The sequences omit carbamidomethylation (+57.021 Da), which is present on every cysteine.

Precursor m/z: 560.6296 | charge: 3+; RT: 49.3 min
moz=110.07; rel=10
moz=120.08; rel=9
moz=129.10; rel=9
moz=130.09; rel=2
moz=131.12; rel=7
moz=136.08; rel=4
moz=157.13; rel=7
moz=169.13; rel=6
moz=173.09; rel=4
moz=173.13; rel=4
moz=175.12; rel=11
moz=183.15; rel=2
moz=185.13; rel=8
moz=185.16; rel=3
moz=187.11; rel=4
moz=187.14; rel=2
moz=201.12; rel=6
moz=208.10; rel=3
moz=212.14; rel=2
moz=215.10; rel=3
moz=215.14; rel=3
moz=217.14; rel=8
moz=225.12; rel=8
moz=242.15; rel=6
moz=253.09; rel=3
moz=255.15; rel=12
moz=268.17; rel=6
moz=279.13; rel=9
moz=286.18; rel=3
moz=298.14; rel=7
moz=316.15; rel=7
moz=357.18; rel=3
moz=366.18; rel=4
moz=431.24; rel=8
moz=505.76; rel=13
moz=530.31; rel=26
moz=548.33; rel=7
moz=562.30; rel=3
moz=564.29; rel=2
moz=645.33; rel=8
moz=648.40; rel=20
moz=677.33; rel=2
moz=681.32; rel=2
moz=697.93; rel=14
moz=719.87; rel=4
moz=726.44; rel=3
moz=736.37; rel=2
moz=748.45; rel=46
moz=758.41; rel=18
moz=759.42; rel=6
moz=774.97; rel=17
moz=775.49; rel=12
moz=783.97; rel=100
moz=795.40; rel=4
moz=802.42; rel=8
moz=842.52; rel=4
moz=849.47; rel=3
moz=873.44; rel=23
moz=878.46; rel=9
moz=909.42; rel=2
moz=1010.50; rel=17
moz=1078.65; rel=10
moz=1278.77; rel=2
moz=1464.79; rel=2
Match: IQDVTLHDLDVANAR (confident, 99%)
PTMs: none
Molecular formula: C71H118N22O25
Calculated mass: 1678.8638 Da
Error: +1.9 ppm
Matched intensity: 30%
Species: Homo sapiens
Precursor neutral mass: 1678.867 Da
Stretches of unproven order: I1-Q2, V4-T5, A12-A14
Annotated peaks: 175.12: y1; 431.24: y4; 530.31: y5; 645.33: y6; 758.41: y7; 873.44: y8; 1010.50: y9; 505.76: y9(2+); 562.30: y10(2+); 719.87: y13(2+); 242.15: b2; 357.18: b3; 225.12: b2-NH3; 298.14: internal-DVT-H2O; 316.15: internal-DVT; 366.18: internal-LHD; 110.07: imm. H

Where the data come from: Biological source: Homo sapiens. Precursor fragmentation: HCD.